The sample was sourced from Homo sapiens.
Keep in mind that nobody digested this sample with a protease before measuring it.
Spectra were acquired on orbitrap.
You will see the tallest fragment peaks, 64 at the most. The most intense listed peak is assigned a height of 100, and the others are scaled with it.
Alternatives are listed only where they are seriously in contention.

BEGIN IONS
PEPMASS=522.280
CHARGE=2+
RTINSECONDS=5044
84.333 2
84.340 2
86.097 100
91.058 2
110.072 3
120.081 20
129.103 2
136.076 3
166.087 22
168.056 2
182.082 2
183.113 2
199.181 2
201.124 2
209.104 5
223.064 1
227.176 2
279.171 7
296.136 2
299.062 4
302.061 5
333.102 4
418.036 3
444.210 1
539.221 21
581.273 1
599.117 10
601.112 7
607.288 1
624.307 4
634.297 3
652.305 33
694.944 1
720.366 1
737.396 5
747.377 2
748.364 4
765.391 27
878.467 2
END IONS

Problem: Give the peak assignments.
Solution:
ion	m/z
immonium L/I	86.097
b6+	652.305
b7+	765.391
y1+	166.087
b5+	539.221
immonium F	120.081
y2+	279.171
a7+	737.396
b2+	209.104
a6+	624.307
b7-NH3+	748.364
immonium H	110.072
b6-H2O+	634.297
internal IL-CO	199.181
b7-H2O+	747.377
b8+	878.467
internal IL	227.176
b3+	296.136
internal SNEI	444.210

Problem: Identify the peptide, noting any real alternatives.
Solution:
1) AHSNEILIF: 99%